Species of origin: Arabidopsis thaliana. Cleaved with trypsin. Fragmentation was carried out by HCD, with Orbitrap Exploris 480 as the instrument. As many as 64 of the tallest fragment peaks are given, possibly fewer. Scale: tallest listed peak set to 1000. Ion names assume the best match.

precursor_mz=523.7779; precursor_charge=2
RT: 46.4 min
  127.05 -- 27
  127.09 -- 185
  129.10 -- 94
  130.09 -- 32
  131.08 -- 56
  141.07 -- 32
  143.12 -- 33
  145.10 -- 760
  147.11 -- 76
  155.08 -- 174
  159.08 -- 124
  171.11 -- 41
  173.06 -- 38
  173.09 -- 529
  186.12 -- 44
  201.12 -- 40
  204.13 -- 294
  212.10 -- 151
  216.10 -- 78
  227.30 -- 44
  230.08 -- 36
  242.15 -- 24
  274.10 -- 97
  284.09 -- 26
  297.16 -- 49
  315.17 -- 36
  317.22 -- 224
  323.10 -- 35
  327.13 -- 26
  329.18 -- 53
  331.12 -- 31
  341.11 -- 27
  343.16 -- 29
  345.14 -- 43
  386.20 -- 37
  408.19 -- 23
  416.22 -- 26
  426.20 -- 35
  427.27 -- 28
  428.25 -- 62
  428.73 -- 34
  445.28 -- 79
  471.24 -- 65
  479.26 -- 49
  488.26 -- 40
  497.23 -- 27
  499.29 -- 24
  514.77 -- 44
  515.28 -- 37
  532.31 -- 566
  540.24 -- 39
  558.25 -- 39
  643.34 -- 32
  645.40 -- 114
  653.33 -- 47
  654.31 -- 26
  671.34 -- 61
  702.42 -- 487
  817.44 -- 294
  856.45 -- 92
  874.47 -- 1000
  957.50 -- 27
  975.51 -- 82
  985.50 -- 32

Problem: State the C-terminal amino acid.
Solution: K, that is, lysine.

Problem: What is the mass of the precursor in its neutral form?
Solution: 1045.541 Da. Working: subtract the proton mass 1.00728 from the m/z, then multiply by 2.

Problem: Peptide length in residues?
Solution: It has 11 residues.

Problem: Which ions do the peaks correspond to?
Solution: 147.11 y1 +K; 204.13 y2 +G; 317.22 y3 +L; 445.28 y4 +Q; 532.31 y5 +S; 645.40 y6 +L; 702.42 y7 +G; 817.44 y8 +D; 874.47 y9 +G; 975.51 y10 +T; 488.26 y10++; 173.09 b2 +AT; 345.14 b4 +GD; 129.10 y1-H2O; 130.09 y1-NH3; 186.12 y2-H2O; 427.27 y4-H2O; 428.25 y4-NH3; 515.28 y5-NH3; 856.45 y9-H2O; 428.73 y9-H2O++; 957.50 y10-H2O; 479.26 y10-H2O++; 155.08 b2-H2O; 212.10 b3-H2O; 327.13 b4-H2O; 497.23 b6-H2O; 145.10 a2; 514.77 p-H2O++; 131.08 internal TG-CO; 141.07 internal TG-H2O; 143.12 internal GL-CO; 159.08 internal TG; 171.11 internal GL; 173.06 internal GD; 201.12 internal LS; 216.10 internal SQ; 230.08 internal GDG; 242.15 internal QL; 274.10 internal TGD; 329.18 internal LSQ; 331.12 internal TGDG; 343.16 internal GDGL; 386.20 internal GLSQ

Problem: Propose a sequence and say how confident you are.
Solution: ATGDGLSQLGK
Confidence in the match: 99%
Not ruled out: -